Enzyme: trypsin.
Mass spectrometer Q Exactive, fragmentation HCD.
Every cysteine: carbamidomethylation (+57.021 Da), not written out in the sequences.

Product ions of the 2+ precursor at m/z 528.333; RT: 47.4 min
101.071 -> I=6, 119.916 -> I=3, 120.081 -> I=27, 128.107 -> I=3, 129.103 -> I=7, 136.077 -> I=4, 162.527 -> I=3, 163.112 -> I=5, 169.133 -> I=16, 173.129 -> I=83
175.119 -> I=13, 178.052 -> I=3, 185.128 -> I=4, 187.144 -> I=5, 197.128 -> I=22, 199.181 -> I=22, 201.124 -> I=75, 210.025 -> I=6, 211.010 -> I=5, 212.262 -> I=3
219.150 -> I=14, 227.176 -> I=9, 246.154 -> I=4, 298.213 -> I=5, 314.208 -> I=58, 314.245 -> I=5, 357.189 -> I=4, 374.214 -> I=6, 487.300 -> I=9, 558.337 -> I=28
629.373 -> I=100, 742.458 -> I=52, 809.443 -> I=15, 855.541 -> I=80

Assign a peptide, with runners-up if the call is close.
TVLIAALQAR, very strong, 99%

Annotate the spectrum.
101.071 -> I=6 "immonium Q", 119.916 -> I=3 "none", 120.081 -> I=27 "none", 128.107 -> I=3 "none", 129.103 -> I=7 "none", 136.077 -> I=4 "none", 162.527 -> I=3 "none", 163.112 -> I=5 "none", 169.133 -> I=16 "none", 173.129 -> I=83 "a2"
175.119 -> I=13 "y1", 178.052 -> I=3 "none", 185.128 -> I=4 "int. IA", 187.144 -> I=5 "none", 197.128 -> I=22 "none", 199.181 -> I=22 "int. LI-CO", 201.124 -> I=75 "b2", 210.025 -> I=6 "none", 211.010 -> I=5 "none", 212.262 -> I=3 "none"
219.150 -> I=14 "none", 227.176 -> I=9 "int. LI", 246.154 -> I=4 "y2", 298.213 -> I=5 "int. LIA", 314.208 -> I=58 "b3", 314.245 -> I=5 "none", 357.189 -> I=4 "y3-NH3", 374.214 -> I=6 "y3", 487.300 -> I=9 "y4", 558.337 -> I=28 "y5"
629.373 -> I=100 "y6", 742.458 -> I=52 "y7", 809.443 -> I=15 "none", 855.541 -> I=80 "y8"